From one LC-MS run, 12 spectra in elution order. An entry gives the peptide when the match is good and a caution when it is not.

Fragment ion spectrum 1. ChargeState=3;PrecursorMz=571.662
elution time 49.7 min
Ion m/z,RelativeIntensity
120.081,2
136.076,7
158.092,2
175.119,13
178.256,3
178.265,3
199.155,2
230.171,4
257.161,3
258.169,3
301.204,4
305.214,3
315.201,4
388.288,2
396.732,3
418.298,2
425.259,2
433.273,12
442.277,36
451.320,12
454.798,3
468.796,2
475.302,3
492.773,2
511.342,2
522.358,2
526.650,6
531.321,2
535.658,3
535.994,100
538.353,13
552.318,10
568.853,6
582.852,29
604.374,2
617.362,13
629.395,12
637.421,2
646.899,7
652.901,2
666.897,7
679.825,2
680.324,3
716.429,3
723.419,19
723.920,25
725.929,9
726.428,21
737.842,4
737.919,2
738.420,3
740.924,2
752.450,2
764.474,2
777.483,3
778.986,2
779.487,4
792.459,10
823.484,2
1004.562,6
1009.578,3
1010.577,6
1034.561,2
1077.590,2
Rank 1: [TMTpro]-QPVYDTTIRTGR as its M+2 isotope, 35%
Precursor neutral mass: 1711.964 Da (M+2 peak)
Interpreted peaks:
y1 175.119
b1 433.273
b3 629.395
b4 792.459
y1-NH3 158.092
immonium Y 136.076
whole tag 305.214

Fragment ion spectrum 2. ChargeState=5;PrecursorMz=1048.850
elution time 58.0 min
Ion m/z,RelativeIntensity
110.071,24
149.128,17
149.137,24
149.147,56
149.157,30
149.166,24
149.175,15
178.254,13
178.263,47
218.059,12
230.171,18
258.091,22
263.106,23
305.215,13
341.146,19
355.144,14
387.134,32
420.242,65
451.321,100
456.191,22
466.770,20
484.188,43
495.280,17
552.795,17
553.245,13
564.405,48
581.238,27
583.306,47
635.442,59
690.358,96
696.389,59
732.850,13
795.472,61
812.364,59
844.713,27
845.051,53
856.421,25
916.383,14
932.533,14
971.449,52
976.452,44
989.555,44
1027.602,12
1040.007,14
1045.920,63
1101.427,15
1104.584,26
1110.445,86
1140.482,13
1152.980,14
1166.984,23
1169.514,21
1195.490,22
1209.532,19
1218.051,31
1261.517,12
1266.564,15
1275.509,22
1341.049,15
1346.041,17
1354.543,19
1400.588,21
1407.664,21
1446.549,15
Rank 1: [TMTpro]-DYLC[Carbamidomethyl]DGQEDC[Carbamidomethyl]RDGSDELGC[Carbamidomethyl]ASPPPC[Carbamidomethyl]EPNEFAC[Carbamidomethyl]EN[Deamidated]GHC[Carbamidomethyl]ALK[TMTpro] as its M+1 isotope, 90%
Molecular formula: C201[13C]14H326N56[15N]4O80S6
Theoretical neutral mass: 5238.1961 Da
Precursor neutral mass: 5239.214 Da (M+1 peak)
Order not fixed by the main ion series: G6-D9, C10-D12, G13-D15, A20-S21, P24-E26, P27-F30, A31-E33
Interpreted peaks:
y1 451.321
y2 564.405
y3 635.442
y4 795.472
y5 932.533
y5 2+ 466.770
y6 989.555
y6 2+ 495.280
y7 1104.584
y7 2+ 552.795
y10 2+ 732.850
y14 2+ 976.452
y17 2+ 1169.514
y18 2+ 1218.051
y18 3+ 812.364
y19 2+ 1266.564
y19 3+ 844.713
b1 420.242
b2 583.306
b3 696.389
b4 856.421
b5 971.449
b9 1400.588
b12 2+ 916.383
b15 2+ 1045.920
b16 2+ 1110.445
b17 2+ 1166.984
b18 2+ 1195.490
b19 2+ 1275.509
b21 2+ 1354.543
y18-NH3 2+ 1209.532
b21-NH3 2+ 1346.041
internal GC[Carbamidomethyl] 218.059
internal PC[Carbamidomethyl] 258.091
internal EPN 341.146
internal PPC[Carbamidomethyl] 355.144
internal PC[Carbamidomethyl]E 387.134
internal PPC[Carbamidomethyl]E 484.188
internal PPPC[Carbamidomethyl]E 581.238
immonium H 110.071
whole tag 305.215
y19 3+ iso1 845.051

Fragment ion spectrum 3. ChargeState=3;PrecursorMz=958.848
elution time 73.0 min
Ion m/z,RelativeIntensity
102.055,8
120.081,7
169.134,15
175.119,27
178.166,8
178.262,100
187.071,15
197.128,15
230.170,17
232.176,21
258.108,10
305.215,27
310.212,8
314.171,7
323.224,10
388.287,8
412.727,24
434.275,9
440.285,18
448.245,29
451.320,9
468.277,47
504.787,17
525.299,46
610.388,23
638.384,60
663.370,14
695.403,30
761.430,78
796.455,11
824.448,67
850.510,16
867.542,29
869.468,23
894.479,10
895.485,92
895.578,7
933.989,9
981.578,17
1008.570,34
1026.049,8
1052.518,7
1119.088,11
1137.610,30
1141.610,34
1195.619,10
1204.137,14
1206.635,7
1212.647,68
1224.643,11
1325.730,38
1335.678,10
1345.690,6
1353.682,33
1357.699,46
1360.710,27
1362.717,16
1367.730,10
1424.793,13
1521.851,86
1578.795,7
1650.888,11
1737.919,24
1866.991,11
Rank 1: [TMTpro]-YGIGEALESEPVIAC[Carbamidomethyl]NPYK[TMTpro]R, 99%
Molecular formula: C116[13C]14H206N28[15N]4O38S
Theoretical neutral mass: 2873.5243 Da
Precursor neutral mass: 2873.522 Da
Order not fixed by the main ion series: P17-K19
Interpreted peaks:
y1 175.119
y4 867.542
y4 2+ 434.275
y5 981.578
y6 1141.610
y7 1212.647
y8 1325.730
y8 2+ 663.370
y9 1424.793
y10 1521.851
y10 2+ 761.430
y11 1650.888
y12 1737.919
y12 2+ 869.468
y13 2+ 933.989
y15 2+ 1026.049
y17 2+ 1119.088
y19 2+ 1204.137
b1 468.277
b2 525.299
b3 638.384
b4 695.403
b5 824.448
b6 895.485
b7 1008.570
b8 1137.610
b9 1224.643
b10 1353.682
y4-NH3 850.510
y7-NH3 1195.619
b9-H2O 1206.635
b10-H2O 1335.678
a1 440.285
a3 610.388
a5 796.455
internal PV-CO 169.134
internal GE 187.071
internal PV 197.128
internal GEA 258.108
internal PVI 310.212
internal EAL 314.171
immonium E 102.055
whole tag 305.215

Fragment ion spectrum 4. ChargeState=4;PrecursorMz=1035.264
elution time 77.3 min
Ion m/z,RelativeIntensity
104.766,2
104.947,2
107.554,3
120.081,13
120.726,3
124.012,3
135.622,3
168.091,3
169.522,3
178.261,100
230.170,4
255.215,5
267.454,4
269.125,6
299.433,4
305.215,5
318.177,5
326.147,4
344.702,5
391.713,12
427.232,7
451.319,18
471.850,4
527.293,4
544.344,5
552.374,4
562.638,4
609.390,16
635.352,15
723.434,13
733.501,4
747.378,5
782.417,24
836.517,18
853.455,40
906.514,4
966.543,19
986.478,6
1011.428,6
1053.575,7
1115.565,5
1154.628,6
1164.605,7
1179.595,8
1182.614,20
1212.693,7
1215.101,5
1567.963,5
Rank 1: [TMTpro]-IGC[Carbamidomethyl]FALSEPGNGSDAGAASTTAREEGDSW[Trp->Kynurenin]VLNGTK[TMTpro], 35%
Precursor neutral mass: 4137.027 Da
Interpreted peaks:
y1 451.319
y2 552.374
y3 609.390
y4 723.434
y5 836.517
y8 1212.693
y18 2+ 1115.565
y20 2+ 1179.595
b3 635.352
b4 782.417
b5 853.455
b6 966.543
b7 1053.575
b8 1182.614
b8-H2O 1164.605
a8 1154.628
internal PGN 269.125
internal PGNG 326.147
immonium F 120.081
whole tag 305.215

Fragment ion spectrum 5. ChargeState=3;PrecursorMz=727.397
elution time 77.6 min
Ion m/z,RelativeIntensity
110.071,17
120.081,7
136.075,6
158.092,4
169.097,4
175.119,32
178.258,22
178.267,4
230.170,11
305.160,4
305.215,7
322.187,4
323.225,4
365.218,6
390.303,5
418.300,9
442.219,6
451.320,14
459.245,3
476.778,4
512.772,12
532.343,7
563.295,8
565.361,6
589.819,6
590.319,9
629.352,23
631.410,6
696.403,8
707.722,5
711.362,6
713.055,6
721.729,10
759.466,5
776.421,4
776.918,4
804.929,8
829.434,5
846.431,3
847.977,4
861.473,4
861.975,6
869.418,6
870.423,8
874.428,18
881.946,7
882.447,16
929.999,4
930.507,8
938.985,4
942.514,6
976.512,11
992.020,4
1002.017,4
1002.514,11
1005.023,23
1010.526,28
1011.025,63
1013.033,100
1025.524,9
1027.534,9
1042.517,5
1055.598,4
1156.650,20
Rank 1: [TMTpro]-IGGVQQDTILAEGLHFR plus a sodium ion in place of a proton (+21.982 Da), site not determined, 90%
Precursor neutral mass: 2179.169 Da
Interpreted peaks:
y1 175.119
y2 322.187
y3 459.245
y5 629.352
y7 829.434
y8 942.514
y9 1055.598
y10 1156.650
y12 2+ 711.362
y16 2+ 881.946
b1 418.300
b3 532.343
b4 631.410
b5 759.466
b15 2+ 929.999
y1-NH3 158.092
y2-NH3 305.160
y3-NH3 442.219
a1 390.303
precursor-NH3 3+ 721.729
immonium H 110.071
immonium F 120.081
whole tag 305.215
b15 2+ iso1 930.507

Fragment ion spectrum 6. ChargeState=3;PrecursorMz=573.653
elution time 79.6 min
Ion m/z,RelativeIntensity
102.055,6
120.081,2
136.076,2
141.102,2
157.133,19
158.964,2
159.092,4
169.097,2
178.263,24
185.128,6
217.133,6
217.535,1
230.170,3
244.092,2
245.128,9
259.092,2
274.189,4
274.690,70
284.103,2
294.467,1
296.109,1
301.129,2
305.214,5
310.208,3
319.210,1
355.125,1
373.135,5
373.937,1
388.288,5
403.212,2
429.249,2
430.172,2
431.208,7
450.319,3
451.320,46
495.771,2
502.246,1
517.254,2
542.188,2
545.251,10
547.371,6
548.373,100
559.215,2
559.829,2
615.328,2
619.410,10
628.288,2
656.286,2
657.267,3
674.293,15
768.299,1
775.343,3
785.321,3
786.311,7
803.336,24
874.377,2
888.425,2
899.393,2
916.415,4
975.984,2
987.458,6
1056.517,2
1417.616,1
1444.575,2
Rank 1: ALPFWNEEIAPK[TMTpro], 99%
Molecular formula: C76[13C]7H124N16[15N]2O21
Theoretical neutral mass: 1717.9364 Da
Precursor neutral mass: 1717.937 Da
Order not fixed by the main ion series: A1-L2, P3-F4, N6-E8
Interpreted peaks:
y1 451.320
y2 548.373
y2 2+ 274.690
y3 619.410
y3 2+ 310.208
b2 185.128
b4 429.249
b5 615.328
b8 987.458
a2 157.133
internal AP-CO 141.102
internal AP 169.097
internal PF-CO 217.133
internal NE 244.092
internal PF 245.128
internal EE 259.092
internal WN 301.129
internal NEE-H2O 355.125
internal NEE 373.135
internal WNE 430.172
internal PFW 431.208
internal PFWN 545.251
internal WNEE 559.215
internal PFWNE 674.293
internal PFWNEE 803.336
immonium E 102.055
immonium F 120.081
immonium W 159.092
whole tag 305.214

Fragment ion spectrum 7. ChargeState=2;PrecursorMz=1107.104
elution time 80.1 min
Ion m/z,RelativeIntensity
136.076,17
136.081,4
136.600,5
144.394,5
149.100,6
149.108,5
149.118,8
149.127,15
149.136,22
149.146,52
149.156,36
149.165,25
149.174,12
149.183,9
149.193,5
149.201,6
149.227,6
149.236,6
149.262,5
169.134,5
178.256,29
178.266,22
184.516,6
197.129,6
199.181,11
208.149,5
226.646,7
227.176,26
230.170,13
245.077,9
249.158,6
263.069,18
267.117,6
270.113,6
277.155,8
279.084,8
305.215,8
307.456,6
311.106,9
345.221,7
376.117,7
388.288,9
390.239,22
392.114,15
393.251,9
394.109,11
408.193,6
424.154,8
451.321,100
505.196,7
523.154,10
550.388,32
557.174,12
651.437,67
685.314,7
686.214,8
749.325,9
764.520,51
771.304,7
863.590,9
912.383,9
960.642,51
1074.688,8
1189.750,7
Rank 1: ILYMM[Oxidation]DEINNPVLTVK[TMTpro], 60%; ILYM[Oxidation]MDEINNPVLTVK[TMTpro], 35%
These differ only in where the modification sits.
Precursor neutral mass: 2212.193 Da
Interpreted peaks, taking the likeliest candidate:
y1 451.321
y2 550.388
y3 651.437
y4 764.520
y5 863.590
y6 960.642
y7 1074.688
b2 227.176
b3 390.239
b7 912.383
a2 199.181
internal PV-CO 169.134
internal PV 197.129
internal DE 245.077
internal LY-CO 249.158
internal M[Oxidation]D 263.069
internal LY 277.155
internal MM[Oxidation] 279.084
internal M[Oxidation]DE 392.114
internal MM[Oxidation]D 394.109
internal LYM 408.193
internal M[Oxidation]DEI 505.196
internal MM[Oxidation]DE 523.154
internal YMM[Oxidation]D 557.174
immonium Y 136.076
whole tag 305.215

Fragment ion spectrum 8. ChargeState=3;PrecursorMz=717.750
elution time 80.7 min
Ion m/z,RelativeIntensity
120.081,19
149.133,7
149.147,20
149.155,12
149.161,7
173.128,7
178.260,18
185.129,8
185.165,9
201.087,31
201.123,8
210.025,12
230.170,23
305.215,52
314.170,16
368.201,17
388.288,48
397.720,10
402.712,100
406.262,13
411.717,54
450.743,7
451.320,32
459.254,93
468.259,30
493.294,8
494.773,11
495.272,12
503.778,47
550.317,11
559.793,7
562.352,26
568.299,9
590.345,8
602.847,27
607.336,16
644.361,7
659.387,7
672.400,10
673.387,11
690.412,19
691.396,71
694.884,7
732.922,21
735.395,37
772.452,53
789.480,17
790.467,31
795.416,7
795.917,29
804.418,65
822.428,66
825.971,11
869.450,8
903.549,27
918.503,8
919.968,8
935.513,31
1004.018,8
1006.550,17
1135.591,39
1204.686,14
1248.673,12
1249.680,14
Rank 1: [TMTpro]-TSGGQSLAELIVQ[Ammonia-loss]EK[TMTpro], 40%
Precursor neutral mass: 2150.228 Da
Interpreted peaks:
y1 451.320
y3 691.396
y4 790.467
y5 903.549
b1 406.262
b2 493.294
b3 550.317
b4 607.336
b5 735.395
b6 822.428
b7 935.513
b8 1006.550
b9 1135.591
b10 1248.673
y2-H2O 562.352
y3-H2O 673.387
y4-H2O 772.452
b6-H2O 804.418
internal LAE 314.170
whole tag 305.215
b10 iso1 1249.680

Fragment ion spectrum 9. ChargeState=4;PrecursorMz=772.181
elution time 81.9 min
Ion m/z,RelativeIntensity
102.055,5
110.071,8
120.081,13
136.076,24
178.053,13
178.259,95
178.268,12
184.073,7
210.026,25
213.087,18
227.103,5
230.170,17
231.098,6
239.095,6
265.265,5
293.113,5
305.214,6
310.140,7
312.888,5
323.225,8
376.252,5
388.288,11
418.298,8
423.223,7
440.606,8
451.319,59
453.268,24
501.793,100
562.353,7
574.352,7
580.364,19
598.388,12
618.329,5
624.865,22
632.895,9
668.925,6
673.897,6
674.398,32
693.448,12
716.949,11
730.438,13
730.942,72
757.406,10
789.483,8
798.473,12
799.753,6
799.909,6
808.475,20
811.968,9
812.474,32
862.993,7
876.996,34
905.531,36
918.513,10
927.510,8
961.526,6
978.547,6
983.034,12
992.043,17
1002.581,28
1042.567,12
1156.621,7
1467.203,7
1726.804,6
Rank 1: [TMTpro]-WLK[TMTpro]D[Dehydrated]DVLYETETPPDLEK[TMTpro], 45%; [TMTpro]-WLK[TMTpro]DD[Dehydrated]VLYETETPPDLEK[TMTpro], 45%
These differ only in where the modification sits.
Precursor neutral mass: 3084.695 Da
Interpreted peaks, taking the likeliest candidate:
y1 451.319
y2 580.364
y3 693.448
y4 808.475
y5 905.531
y5 2+ 453.268
y6 1002.581
y6 2+ 501.793
b5 2+ 624.865
b6 2+ 674.398
b7 2+ 730.942
b8 2+ 812.474
b9 2+ 876.996
b10 2+ 927.510
b11 2+ 992.043
b12 2+ 1042.567
y2-H2O 562.353
b10-H2O 2+ 918.513
b11-H2O 2+ 983.034
internal PD 213.087
internal ET 231.098
internal YE 293.113
internal PPD 310.140
internal PPDL 423.223
immonium E 102.055
immonium Y 136.076
whole tag 305.214

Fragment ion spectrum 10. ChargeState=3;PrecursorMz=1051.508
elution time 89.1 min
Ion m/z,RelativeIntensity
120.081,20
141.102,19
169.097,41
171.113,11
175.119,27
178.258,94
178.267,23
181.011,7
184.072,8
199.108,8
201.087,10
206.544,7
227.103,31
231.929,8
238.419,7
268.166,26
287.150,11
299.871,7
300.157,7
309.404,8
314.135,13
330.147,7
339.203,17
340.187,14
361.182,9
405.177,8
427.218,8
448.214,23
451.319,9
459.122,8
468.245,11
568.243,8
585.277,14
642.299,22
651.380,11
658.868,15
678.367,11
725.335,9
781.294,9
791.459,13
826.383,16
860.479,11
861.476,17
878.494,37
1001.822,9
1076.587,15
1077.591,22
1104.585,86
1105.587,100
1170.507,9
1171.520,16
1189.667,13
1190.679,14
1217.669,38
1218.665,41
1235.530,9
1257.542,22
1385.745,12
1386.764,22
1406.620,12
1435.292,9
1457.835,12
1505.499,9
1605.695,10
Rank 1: FRLNFLSPELPAVAEFSTNETM[Oxidation]GHSADR, 90%
Molecular formula: C138H210N38O45S
Theoretical neutral mass: 3151.5033 Da
Precursor neutral mass: 3151.502 Da
Order not fixed by the main ion series: F1-F5, P8-E9, P11-A12, V13-M22, A26-D27
Interpreted peaks:
y1 175.119
y3 361.182
y4 448.214
y5 585.277
y6 642.299
b5 678.367
b6 791.459
b7 878.494
b9 1104.585
b10 1217.669
b12 1385.745
y5-NH3 568.243
y7-CH4SO 725.335
y8-CH4SO 826.383
y11-CH4SO 1170.507
y12-CH4SO 1257.542
b2-NH3 287.150
b7-H2O 860.479
b7-NH3 861.476
a9 1076.587
a10 1189.667
internal PAV 268.166
internal VAE 300.157
internal SPE 314.135
internal PAVA 339.203
internal PEL 340.187
internal LSPE 427.218
internal PAVAE 468.245
immonium F 120.081
b9 iso1 1105.587
a10 iso1 1190.679
b10 iso1 1218.665

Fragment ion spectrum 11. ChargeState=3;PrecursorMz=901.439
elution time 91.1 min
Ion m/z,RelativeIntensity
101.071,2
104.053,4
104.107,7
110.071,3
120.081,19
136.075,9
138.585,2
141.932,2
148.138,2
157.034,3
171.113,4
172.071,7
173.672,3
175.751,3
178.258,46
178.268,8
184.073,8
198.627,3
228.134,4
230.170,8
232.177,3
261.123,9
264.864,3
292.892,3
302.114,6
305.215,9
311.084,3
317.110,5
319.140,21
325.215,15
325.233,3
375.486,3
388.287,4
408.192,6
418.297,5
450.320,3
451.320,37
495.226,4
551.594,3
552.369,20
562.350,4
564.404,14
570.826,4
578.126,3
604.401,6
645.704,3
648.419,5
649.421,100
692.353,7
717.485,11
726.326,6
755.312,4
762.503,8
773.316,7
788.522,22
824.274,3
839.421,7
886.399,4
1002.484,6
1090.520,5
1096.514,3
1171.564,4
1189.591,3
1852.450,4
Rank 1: NGFPYFSYDLGSGDTSTMIPTK[TMTpro], 90%
Molecular formula: C116[13C]7H181N25[15N]2O39S
Theoretical neutral mass: 2701.2906 Da
Precursor neutral mass: 2701.295 Da
Order not fixed by the main ion series: N1-G2, P4-F6, S7-M18
Interpreted peaks:
y1 451.320
y2 552.369
y3 649.421
y3 2+ 325.215
y4 762.503
b2 172.071
b3 319.140
b6 726.326
b3-NH3 302.114
internal LG 171.113
internal PY 261.123
internal GSGD 317.110
internal FPY 408.192
internal PYFS 495.226
internal PYFSYD 773.316
immonium M 104.053
immonium F 120.081
immonium Y 136.075
whole tag 305.215

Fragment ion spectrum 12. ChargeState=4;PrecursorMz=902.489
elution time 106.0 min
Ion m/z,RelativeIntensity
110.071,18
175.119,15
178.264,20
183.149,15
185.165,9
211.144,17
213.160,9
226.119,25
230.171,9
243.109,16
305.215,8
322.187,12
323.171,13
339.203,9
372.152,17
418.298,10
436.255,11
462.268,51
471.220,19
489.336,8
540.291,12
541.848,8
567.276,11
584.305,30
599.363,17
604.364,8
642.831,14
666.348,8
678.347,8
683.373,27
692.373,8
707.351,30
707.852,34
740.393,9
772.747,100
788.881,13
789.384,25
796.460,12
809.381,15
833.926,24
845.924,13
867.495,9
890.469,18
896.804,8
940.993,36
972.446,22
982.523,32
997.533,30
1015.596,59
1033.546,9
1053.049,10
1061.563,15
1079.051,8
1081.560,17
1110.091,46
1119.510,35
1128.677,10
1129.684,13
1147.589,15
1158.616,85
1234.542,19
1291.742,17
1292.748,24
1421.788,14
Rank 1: LVNQEVLADPLVPPQLTIK[TMTpro]DFYMTDSISR, 99%
Molecular formula: C157[13C]7H265N37[15N]2O49S
Theoretical neutral mass: 3605.9340 Da
Precursor neutral mass: 3605.927 Da
Order not fixed by the main ion series: L1-V2, N3-E5, P10-V12, T24-D25, S26-S28
Interpreted peaks:
y1 175.119
y4 462.268
y6 678.347
y7 809.381
y8 972.446
y9 1119.510
y10 1234.542
y11 2+ 833.926
y12 2+ 890.469
y13 2+ 940.993
y14 2+ 997.533
y15 2+ 1061.563
y16 2+ 1110.091
y16 3+ 740.393
y17 2+ 1158.616
y17 3+ 772.747
b2 213.160
b5 584.305
b6 683.373
b7 796.460
b8 867.495
b9 982.523
y15-NH3 2+ 1053.049
b5-NH3 567.276
b6-NH3 666.348
a2 185.165
internal PL-CO 183.149
internal PL 211.144
internal PQ 226.119
internal NQ 243.109
internal PPQ 323.171
internal PQL 339.203
internal NQE 372.152
internal PPQL 436.255
internal VNQE 471.220
whole tag 305.215

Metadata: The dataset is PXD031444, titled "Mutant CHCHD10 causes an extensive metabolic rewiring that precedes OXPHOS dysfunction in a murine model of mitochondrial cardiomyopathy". The biological source of the sample is Mus musculus. Sample details: material: heart. Cleaved with trypsin. The spectra come from Orbitrap Fusion Lumos, and fragmentation was by HCD.